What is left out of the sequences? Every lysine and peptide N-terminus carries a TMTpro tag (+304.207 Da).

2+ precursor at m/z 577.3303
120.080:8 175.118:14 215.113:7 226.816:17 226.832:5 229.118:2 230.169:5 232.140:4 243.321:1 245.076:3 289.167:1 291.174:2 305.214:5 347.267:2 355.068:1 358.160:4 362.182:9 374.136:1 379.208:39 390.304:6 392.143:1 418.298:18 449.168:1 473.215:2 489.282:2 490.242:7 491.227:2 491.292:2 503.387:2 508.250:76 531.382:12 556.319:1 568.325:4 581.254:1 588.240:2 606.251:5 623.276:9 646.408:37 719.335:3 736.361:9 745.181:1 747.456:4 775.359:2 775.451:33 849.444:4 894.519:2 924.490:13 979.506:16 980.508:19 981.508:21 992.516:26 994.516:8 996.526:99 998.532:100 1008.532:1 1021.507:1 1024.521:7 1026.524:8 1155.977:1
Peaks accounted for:
175.118	y1 +R
232.140	y2 +G
379.208	y3 +F
508.250	y4 +E
623.276	y5 +D
736.361	y6 +I
418.298	b1 +L
531.382	b2 +I
646.408	b3 +D
775.451	b4 +E
215.113	y2-NH3
362.182	y3-NH3
490.242	y4-H2O
491.227	y4-NH3
606.251	y5-NH3
719.335	y6-NH3
390.304	a1
503.387	a2
747.456	a4
568.325	parent-H2O 2+
229.118	internal ID
245.076	internal DE
358.160	internal IDE
374.136	internal DEF-H2O
392.143	internal DEF
449.168	internal DEFG
120.080	imm(F)
305.214	intact tag
Proposed sequence: LIDEFGR - almost certain, 99%
Mods: only the fixed ones
Elemental formula: C46[13C]7H85N11[15N]2O15
Precursor mass error: -0.3 ppm
Intensity explained: 46%
Cleavages seen: 6 of 6
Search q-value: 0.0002

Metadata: Digestion of the proteins employed trypsin. These spectra were measured on Orbitrap Fusion Lumos.